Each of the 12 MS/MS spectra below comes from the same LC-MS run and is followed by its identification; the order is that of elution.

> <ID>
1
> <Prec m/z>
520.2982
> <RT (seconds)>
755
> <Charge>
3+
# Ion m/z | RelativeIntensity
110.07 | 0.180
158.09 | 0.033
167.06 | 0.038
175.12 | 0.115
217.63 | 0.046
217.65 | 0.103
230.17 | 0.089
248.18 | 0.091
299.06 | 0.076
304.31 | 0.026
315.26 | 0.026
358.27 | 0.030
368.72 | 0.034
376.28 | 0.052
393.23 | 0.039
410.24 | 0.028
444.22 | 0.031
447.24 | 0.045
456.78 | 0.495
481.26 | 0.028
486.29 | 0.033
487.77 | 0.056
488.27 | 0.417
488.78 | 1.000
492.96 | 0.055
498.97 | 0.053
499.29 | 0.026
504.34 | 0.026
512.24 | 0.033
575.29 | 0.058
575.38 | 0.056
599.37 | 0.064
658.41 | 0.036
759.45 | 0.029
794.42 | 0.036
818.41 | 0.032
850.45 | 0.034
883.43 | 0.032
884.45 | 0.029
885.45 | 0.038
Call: [TMT6plex]-QQLHTM[Oxidation]AQK[TMT6plex], probability 90%
Peaks accounted for: 110.07 -> imm(H), 230.17 -> whole tag, 358.27 -> y1-H2O, 368.72 -> b4 2+, 376.28 -> y1, 410.24 -> b5-H2O 2+, 486.29 -> b2, 498.97 -> parent-CH4SO 3+, 504.34 -> y2, 575.38 -> y3, 599.37 -> b3, 658.41 -> y4-CH4SO

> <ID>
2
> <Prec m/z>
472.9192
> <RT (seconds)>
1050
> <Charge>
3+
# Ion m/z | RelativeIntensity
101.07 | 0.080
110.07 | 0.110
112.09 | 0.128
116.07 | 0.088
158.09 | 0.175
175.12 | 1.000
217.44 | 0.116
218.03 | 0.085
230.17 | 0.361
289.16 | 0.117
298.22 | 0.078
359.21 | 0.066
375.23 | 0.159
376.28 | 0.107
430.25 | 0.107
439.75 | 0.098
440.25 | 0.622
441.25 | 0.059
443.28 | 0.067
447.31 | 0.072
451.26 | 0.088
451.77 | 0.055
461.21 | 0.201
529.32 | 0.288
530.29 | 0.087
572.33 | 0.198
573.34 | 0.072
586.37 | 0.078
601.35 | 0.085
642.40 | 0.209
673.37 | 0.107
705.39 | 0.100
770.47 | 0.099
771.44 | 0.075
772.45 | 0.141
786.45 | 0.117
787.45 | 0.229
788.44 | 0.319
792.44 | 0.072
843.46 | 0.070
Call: [TMT6plex]-NVASAGGGIGDGGR, probability 90%
Peaks accounted for: 112.09 -> imm(R-NH3), 158.09 -> y1-NH3, 175.12 -> y1, 230.17 -> whole tag, 289.16 -> y3, 443.28 -> b2, 461.21 -> y5, 601.35 -> b4, 843.46 -> b8

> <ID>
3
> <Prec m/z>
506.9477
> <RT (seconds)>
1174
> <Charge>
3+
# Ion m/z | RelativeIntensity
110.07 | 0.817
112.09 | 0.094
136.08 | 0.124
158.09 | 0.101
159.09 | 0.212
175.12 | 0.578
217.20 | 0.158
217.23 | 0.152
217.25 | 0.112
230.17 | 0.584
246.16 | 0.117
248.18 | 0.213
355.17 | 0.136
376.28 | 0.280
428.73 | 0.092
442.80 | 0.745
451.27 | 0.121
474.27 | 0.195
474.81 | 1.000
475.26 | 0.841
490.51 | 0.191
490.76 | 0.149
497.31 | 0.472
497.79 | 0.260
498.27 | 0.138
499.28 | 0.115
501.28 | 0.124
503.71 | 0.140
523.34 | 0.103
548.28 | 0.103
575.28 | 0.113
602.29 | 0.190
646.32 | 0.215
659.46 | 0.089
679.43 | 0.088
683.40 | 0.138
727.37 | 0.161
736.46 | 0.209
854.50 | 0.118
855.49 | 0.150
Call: [TMT6plex]-AC[Carbamidomethyl]NAHGGVFK[TMT6plex], probability 99%
Peaks accounted for: 110.07 -> imm(H), 230.17 -> whole tag, 376.28 -> y1, 501.28 -> parent-NH3 3+, 523.34 -> y2, 575.28 -> b3, 646.32 -> b4, 679.43 -> y4, 736.46 -> y5

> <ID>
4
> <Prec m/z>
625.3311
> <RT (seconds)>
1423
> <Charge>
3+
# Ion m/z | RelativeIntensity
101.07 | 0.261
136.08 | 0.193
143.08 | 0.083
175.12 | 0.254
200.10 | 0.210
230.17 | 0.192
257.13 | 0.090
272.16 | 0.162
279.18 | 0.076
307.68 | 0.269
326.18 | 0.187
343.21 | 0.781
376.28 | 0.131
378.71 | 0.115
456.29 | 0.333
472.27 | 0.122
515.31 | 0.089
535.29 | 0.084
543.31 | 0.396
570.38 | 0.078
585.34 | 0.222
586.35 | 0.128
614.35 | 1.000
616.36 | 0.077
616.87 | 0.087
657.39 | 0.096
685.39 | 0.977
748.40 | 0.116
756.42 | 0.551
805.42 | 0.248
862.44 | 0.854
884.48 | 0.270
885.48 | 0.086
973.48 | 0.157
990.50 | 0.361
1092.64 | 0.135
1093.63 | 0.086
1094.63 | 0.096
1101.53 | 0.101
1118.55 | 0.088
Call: [TMT6plex]-GQGAAAAQQGGYEIPAR, probability 99%
Peaks accounted for: 101.07 -> imm(Q), 136.08 -> imm(Y), 143.08 -> internal AA, 175.12 -> y1, 200.10 -> internal AQ, 230.17 -> whole tag, 257.13 -> internal QQ, 326.18 -> y3-NH3, 343.21 -> y3, 456.29 -> y4, 472.27 -> b3, 515.31 -> a4, 543.31 -> b4, 585.34 -> y5, 586.35 -> a5, 614.35 -> b5, 657.39 -> a6, 685.39 -> b6, 748.40 -> y6, 756.42 -> b7, 805.42 -> y7, 862.44 -> y8, 884.48 -> b8, 973.48 -> y9-NH3, 990.50 -> y9, 1101.53 -> y10-NH3, 1118.55 -> y10

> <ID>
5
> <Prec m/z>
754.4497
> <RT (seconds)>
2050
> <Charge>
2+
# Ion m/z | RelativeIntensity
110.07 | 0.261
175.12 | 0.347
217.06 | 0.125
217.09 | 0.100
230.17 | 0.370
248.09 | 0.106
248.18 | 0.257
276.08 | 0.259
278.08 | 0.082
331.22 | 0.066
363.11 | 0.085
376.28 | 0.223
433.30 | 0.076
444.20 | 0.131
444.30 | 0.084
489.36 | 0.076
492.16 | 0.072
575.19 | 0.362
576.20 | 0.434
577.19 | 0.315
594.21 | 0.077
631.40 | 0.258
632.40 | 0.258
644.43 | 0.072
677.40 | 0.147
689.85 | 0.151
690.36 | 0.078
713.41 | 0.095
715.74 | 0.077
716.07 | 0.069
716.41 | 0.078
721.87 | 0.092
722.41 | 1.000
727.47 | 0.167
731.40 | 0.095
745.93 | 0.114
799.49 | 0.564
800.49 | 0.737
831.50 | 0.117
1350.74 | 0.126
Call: [TMT6plex]-K[TMT6plex]EDIEFIR, probability 85%
Peaks accounted for: 175.12 -> y1, 230.17 -> whole tag, 677.40 -> y5, 745.93 -> parent-NH3 2+, 831.50 -> b3

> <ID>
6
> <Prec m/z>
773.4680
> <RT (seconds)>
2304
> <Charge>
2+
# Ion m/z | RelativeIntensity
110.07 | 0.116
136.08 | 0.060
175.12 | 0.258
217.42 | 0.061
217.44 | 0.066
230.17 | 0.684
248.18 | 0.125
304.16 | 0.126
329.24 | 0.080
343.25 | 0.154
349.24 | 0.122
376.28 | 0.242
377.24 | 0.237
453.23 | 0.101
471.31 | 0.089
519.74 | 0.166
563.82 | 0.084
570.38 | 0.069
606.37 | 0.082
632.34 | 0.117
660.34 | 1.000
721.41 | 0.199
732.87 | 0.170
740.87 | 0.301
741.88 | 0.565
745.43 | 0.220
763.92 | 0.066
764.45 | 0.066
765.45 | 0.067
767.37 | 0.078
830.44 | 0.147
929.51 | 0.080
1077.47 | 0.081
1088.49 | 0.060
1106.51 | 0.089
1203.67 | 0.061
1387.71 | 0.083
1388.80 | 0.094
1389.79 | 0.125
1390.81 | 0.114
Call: [TMT6plex]-LQVQLEETK[TMT6plex], probability 90%
Peaks accounted for: 230.17 -> whole tag, 343.25 -> b1, 376.28 -> y1, 471.31 -> b2, 570.38 -> b3, 606.37 -> y3, 1203.67 -> y8

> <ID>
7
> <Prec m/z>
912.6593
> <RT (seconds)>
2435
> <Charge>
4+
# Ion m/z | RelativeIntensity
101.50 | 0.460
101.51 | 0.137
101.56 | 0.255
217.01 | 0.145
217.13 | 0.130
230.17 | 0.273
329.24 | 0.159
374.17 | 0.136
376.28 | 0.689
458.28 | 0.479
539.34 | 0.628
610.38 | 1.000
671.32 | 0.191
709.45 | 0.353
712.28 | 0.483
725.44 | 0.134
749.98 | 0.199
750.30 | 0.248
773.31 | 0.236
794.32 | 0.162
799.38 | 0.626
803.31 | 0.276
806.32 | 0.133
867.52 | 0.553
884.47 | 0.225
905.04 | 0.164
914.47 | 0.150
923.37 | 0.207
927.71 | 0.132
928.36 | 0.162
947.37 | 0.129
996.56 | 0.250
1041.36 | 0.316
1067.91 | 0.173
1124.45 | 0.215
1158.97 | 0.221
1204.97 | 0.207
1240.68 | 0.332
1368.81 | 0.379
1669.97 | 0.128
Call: [TMT6plex]-SEC[Carbamidomethyl]C[Carbamidomethyl]C[Carbamidomethyl]DGGRGWGPHC[Carbamidomethyl]EIC[Carbamidomethyl]PFEGTVAYK[TMT6plex], probability 90%
Peaks accounted for: 230.17 -> whole tag, 374.17 -> internal PFE, 376.28 -> y1, 539.34 -> y2, 610.38 -> y3, 709.45 -> y4, 712.28 -> b16 3+, 749.98 -> b17 3+, 803.31 -> b18 3+, 806.32 -> b12 2+, 867.52 -> y6, 923.37 -> b14 2+, 927.71 -> b21 3+, 996.56 -> y7, 1041.36 -> b6, 1067.91 -> b16 2+, 1124.45 -> b17 2+, 1240.68 -> y9

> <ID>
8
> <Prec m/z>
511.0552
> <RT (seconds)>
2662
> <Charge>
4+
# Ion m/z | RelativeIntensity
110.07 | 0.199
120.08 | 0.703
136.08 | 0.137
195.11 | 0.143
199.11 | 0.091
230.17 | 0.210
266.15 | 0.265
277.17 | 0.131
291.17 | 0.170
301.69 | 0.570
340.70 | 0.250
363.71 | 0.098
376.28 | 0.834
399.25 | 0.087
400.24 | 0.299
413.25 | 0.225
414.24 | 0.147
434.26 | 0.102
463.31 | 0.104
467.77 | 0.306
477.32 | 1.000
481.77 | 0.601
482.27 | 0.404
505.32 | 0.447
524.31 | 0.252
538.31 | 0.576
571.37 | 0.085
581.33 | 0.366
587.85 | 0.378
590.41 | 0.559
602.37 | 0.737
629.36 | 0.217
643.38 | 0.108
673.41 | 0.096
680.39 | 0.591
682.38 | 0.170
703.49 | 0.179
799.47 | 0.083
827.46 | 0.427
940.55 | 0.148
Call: [TMT6plex]-YLHVGYIVPPAPEK[TMT6plex], probability 99%
Peaks accounted for: 110.07 -> imm(H), 136.08 -> imm(Y), 195.11 -> internal PP, 230.17 -> whole tag, 266.15 -> internal PPA, 301.69 -> y3 2+, 376.28 -> y1, 400.24 -> b5 2+, 434.26 -> y6 2+, 481.77 -> b6 2+, 505.32 -> y2, 538.31 -> b7 2+, 587.85 -> b8 2+, 602.37 -> y3, 643.38 -> b3, 673.41 -> y4, 799.47 -> b5
Probable second peptide in the scan: [TMT6plex]-HDVVFLITK[TMT6plex] (3+), giving 477.32 -> y2, 581.33 -> b3, 590.41 -> y3, 680.39 -> b4, 703.49 -> y4, 827.46 -> b5, 940.55 -> b6

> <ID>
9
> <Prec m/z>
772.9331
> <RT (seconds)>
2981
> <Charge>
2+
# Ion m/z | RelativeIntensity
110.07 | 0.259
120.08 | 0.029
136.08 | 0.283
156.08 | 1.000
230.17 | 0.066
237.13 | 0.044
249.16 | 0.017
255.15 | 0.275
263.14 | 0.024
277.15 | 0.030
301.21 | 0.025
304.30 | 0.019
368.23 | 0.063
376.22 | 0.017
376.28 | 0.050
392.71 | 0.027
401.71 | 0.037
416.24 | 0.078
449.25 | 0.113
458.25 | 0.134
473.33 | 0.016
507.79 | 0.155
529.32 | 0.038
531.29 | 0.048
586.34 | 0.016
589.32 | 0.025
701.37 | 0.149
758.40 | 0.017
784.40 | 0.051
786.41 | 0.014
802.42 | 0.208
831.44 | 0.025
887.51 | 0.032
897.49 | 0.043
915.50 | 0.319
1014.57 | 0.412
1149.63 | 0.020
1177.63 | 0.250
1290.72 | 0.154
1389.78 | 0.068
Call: [TMT6plex]-ADIGDTIVYLVH, probability 99%
Peaks accounted for: 110.07 -> imm(H), 136.08 -> imm(Y), 156.08 -> y1, 230.17 -> whole tag, 237.13 -> y2-H2O, 249.16 -> internal YL-CO, 255.15 -> y2, 263.14 -> internal VY, 277.15 -> internal YL, 301.21 -> b1, 368.23 -> y3, 376.22 -> internal IVY, 416.24 -> b2, 529.32 -> b3, 531.29 -> y4, 586.34 -> b4, 701.37 -> b5, 784.40 -> b6-H2O, 802.42 -> b6, 887.51 -> a7, 897.49 -> b7-H2O, 915.50 -> b7, 1014.57 -> b8, 1149.63 -> a9, 1177.63 -> b9, 1290.72 -> b10, 1389.78 -> b11

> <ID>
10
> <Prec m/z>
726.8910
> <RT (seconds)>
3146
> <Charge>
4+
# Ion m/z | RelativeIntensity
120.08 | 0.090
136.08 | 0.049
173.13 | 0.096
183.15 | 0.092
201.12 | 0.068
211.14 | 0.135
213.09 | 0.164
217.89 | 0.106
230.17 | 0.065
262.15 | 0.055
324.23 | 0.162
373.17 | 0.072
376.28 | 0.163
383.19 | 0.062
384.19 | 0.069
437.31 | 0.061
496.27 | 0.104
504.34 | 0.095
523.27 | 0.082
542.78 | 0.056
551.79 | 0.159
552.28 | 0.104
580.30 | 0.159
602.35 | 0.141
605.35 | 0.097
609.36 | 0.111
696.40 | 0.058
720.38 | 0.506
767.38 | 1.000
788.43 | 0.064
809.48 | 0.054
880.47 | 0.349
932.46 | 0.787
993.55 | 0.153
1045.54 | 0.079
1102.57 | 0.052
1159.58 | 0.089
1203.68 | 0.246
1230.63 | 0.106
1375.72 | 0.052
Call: [TMT6plex]-LFDDPDLGGAVSLGDPLLLPAAHESR, probability 99%
Peaks accounted for: 120.08 -> imm(F), 173.13 -> internal SL-CO, 183.15 -> internal PL-CO, 201.12 -> internal SL, 211.14 -> internal PL, 213.09 -> internal DP, 230.17 -> whole tag, 262.15 -> y2, 324.23 -> internal PLL, 373.17 -> internal SLGD, 383.19 -> internal PDLG, 384.19 -> y7 2+, 437.31 -> internal PLLL, 602.35 -> y11 2+, 605.35 -> b3, 720.38 -> b4, 767.38 -> y7, 788.43 -> y15 2+, 880.47 -> y8, 932.46 -> b6, 993.55 -> y9, 1045.54 -> b7, 1102.57 -> b8, 1159.58 -> b9, 1203.68 -> y11, 1230.63 -> b10

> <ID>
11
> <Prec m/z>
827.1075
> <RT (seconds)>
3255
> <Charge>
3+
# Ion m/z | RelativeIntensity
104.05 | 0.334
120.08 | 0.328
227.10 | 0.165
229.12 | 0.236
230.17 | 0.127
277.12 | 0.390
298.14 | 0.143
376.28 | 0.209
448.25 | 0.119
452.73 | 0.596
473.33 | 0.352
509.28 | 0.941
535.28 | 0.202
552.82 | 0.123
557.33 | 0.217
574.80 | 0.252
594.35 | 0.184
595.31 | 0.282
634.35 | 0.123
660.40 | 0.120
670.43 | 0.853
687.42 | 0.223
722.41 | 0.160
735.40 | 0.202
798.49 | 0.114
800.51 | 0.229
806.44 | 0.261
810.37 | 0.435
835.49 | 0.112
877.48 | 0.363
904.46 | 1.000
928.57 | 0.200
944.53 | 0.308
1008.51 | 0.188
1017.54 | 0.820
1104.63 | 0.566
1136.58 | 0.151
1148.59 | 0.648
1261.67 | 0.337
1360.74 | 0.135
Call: [TMT6plex]-GLVSTLQNATEQMAATVSSSVR, probability 99%
Peaks accounted for: 104.05 -> imm(M), 230.17 -> whole tag, 448.25 -> y4, 535.28 -> y5, 634.35 -> y6, 687.42 -> b5, 735.40 -> y7, 800.51 -> b6, 806.44 -> y8, 877.48 -> y9, 928.57 -> b7, 1008.51 -> y10, 1136.58 -> y11
Probable second peptide in the scan: [TMT6plex]-VELVPPTLGEIPTAIQSMK[TMT6plex] (3+), giving 376.28 -> y1, 594.35 -> y3, 670.43 -> b4, 722.41 -> y4, 835.49 -> y5, 1104.63 -> y8

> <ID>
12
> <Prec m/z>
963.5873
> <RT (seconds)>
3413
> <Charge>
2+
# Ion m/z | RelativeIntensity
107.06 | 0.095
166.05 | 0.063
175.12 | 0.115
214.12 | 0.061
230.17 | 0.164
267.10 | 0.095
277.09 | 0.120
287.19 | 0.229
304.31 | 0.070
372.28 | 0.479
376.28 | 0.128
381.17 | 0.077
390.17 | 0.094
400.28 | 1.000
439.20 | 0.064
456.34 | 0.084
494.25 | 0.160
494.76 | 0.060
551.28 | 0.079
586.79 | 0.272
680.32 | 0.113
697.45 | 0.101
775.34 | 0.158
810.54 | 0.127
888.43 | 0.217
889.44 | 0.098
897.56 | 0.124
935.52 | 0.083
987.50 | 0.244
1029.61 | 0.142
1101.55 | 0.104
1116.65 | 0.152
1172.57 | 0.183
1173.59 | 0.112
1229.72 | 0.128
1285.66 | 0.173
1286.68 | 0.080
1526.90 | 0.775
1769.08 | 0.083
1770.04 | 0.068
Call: [TMT6plex]-GIPTVLSPELLFALAR, probability 90%
Peaks accounted for: 175.12 -> y1, 230.17 -> whole tag, 287.19 -> b1, 372.28 -> a2, 400.28 -> b2, 697.45 -> b5, 810.54 -> b6, 897.56 -> b7, 1029.61 -> y9, 1116.65 -> y10, 1229.72 -> y11, 1526.90 -> y14

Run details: The analysed material came from Rattus norvegicus. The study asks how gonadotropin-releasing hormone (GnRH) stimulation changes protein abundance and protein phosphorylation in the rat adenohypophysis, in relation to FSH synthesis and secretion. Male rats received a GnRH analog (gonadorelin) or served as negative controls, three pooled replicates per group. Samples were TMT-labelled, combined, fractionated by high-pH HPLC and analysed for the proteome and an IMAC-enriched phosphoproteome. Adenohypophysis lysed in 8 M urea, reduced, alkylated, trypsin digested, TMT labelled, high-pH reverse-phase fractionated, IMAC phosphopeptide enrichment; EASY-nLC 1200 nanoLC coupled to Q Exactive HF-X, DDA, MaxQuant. The sample: material: adenohypophysis; multiplexed conditions: negative control and GnRH (gonadorelin) treated. The digestion used trypsin. MS/MS fragmentation: HCD.